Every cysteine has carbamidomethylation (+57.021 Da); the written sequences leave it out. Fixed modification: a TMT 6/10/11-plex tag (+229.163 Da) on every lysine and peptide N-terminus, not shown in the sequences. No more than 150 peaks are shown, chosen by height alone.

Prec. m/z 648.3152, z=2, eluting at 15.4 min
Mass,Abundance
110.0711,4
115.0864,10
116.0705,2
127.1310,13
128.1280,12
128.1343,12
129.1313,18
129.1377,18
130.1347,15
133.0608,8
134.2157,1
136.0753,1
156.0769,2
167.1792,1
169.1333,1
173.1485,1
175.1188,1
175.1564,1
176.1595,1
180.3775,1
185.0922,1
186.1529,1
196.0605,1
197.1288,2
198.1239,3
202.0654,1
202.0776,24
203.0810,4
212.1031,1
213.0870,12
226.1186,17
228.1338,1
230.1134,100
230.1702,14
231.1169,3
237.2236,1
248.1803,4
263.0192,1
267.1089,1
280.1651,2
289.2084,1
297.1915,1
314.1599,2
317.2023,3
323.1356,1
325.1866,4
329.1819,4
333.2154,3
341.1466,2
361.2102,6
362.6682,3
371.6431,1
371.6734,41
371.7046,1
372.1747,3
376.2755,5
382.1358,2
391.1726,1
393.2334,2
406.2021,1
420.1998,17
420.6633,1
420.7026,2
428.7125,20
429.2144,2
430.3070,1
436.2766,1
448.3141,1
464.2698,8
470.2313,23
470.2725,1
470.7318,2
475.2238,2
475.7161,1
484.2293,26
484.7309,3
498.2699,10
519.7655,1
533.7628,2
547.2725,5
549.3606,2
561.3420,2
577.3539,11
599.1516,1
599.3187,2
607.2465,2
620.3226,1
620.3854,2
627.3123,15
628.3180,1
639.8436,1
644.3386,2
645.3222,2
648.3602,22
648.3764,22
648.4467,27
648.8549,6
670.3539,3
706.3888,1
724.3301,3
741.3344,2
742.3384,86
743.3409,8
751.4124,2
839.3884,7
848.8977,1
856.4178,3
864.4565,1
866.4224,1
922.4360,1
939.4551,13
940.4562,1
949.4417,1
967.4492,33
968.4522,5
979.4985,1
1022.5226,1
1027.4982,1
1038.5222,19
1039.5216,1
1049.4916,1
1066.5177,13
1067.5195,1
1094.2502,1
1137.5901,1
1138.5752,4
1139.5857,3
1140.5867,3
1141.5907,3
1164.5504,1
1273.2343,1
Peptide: MHEDPQVPN - confident, 99%
Modifications: only the fixed ones
Elemental formula: C52[13C]4H87N14[15N]O18S
Theoretical neutral mass: 1294.6179 Da
Mass error: -1.6 ppm
Matched intensity: 68%
Cleavages seen: 8 of 8
Measured neutral mass: 1294.616 Da
Termini: one end was not made by the enzyme
Stretches of unproven order: none
Annotation:
m/z 230.1134: y2
m/z 742.3384: b4
m/z 371.6734: b4++
m/z 967.4492: b6
m/z 484.2293: b6++
m/z 1038.5222: a7
m/z 129.1313: reporter ion
m/z 129.1377: reporter ion
m/z 226.1186: int. PQ
m/z 420.1998: b5++
m/z 130.1347: reporter ion
m/z 627.3123: b3
m/z 230.1702: whole tag
m/z 127.1310: reporter ion
m/z 939.4551: a6
m/z 1066.5177: b7
m/z 213.0870: y2-NH3
m/z 128.1343: reporter ion
m/z 128.1280: reporter ion
m/z 498.2699: b2
m/z 743.3409: b4 isotope
m/z 133.0608: y1
m/z 839.3884: b5
m/z 361.2102: b1
m/z 968.4522: b6 isotope
m/z 329.1819: y3
m/z 325.1866: int. PQV
m/z 110.0711: imm. H
m/z 484.7309: b6++ isotope
m/z 362.6682: b4-H2O++
m/z 231.1169: y2 isotope
m/z 372.1747: b4++ isotope
m/z 724.3301: b4-H2O
m/z 198.1239: int. PQ-CO
m/z 333.2154: a1
m/z 420.7026: b5++ isotope
m/z 341.1466: int. DPQ
m/z 599.3187: a3
m/z 475.2238: b6-H2O++
m/z 533.7628: b7++
m/z 197.1288: int. VP
m/z 382.1358: int. HED
m/z 1039.5216: a7 isotope
m/z 1067.5195: b7 isotope
m/z 949.4417: b6-H2O
m/z 470.2725: a2
m/z 940.4562: a6 isotope
m/z 212.1031: y2-H2O
m/z 228.1338: int. QV
m/z 1049.4916: b7-NH3
m/z 628.3180: b3 isotope
m/z 267.1089: int. HE
m/z 169.1333: int. VP-CO
m/z 475.7161: b6-NH3++

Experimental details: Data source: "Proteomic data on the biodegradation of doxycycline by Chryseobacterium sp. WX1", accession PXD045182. This one is from Chryseobacterium sp. P567. The sample: strain: WX1; material: cells; time: 24 h; medium: doxycycline degradation medium. Proteolytic enzyme: trypsin. Instrument: Orbitrap Exploris 480 (fragmentation by HCD).